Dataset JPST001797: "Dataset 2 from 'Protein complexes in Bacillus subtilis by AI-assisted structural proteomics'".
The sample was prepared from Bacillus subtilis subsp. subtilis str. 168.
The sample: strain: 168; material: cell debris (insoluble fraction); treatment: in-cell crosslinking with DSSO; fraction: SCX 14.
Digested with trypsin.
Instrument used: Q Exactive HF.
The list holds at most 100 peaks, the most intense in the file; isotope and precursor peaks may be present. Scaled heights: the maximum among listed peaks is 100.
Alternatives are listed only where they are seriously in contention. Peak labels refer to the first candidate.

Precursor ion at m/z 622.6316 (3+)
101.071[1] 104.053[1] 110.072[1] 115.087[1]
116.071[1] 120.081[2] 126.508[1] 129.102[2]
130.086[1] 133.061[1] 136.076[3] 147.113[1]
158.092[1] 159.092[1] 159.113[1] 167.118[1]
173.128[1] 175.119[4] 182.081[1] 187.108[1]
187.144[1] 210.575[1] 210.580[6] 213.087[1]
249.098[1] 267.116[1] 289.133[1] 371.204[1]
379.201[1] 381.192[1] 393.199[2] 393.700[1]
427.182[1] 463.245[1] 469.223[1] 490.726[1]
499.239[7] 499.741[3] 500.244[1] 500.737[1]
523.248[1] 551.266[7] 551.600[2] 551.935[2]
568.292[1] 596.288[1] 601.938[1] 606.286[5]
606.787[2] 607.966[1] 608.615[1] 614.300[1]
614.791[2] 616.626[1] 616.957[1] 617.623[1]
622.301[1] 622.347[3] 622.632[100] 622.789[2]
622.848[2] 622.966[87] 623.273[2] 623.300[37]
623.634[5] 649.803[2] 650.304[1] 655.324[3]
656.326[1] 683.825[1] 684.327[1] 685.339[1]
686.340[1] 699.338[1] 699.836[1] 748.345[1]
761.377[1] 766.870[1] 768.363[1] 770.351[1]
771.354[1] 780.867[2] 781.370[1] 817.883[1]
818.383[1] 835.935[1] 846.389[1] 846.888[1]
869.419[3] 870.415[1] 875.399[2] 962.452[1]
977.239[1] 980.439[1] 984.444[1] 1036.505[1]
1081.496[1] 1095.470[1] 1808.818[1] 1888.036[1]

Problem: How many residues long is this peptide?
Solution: A total of 15 residues.

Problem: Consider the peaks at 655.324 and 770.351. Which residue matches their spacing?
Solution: The residue mass of aspartate (D) is 115.027, which matches the gap of 115.027.

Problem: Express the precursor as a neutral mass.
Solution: 1864.873 Da, the result of (m/z minus 1.00728) times 3.

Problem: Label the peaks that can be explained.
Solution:
y1 +R: 175.12
y3 +YM: 469.22
y4 +V: 568.29
y5 +S: 655.32
y6 +D: 770.35
y7 +V: 869.42
y8 +D: 984.44
y9 +P: 1081.50
y11(2+) +ER: 683.83
y12(2+) +E: 748.35
b3 +VDR: 371.20
b6(2+) +EER: 393.20
b8(2+) +PD: 499.24
b10(2+) +VD: 606.29
b11(2+) +S: 649.80
b12(2+) +V: 699.34
b13(2+) +Y: 780.87
b14(2+) +M: 846.39
y1-17: 158.09
y2-17: 289.13
y4-17: 551.27
y13-17(2+): 817.88
y14-17(2+): 875.40
b6-17: 768.36
b8-17: 980.44
b8-17(2+): 490.73
a2: 187.11
parent-18(3+): 616.63
parent(3+): 622.63
PD internal: 213.09
PDVD internal: 427.18
imm M: 104.05
imm Y: 136.08
b6(2+) iso1: 393.70
b8(2+) iso1: 499.74
b8(2+) iso2: 500.24
b10(2+) iso1: 606.79
parent-18(3+) iso1: 616.96
parent(3+) iso1: 622.97
parent(3+) iso2: 623.30
parent(3+) iso3: 623.63
b11(2+) iso1: 650.30
y5 iso1: 656.33
y11(2+) iso1: 684.33
b12(2+) iso1: 699.84
y6 iso1: 771.35
b13(2+) iso1: 781.37
y13-17(2+) iso1: 818.38
b14(2+) iso1: 846.89
y7 iso1: 870.42

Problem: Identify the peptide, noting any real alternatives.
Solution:
  VDREERPDVDSVYMR (0.99)

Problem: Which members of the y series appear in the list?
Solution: y1, y3, y4, y5, y6, y7, y8, y9, y11 and y12.

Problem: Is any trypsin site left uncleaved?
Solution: 1 in total, after R3.

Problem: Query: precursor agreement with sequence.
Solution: Calculation gives m/z 622.6319, hence an error of -0.4 ppm.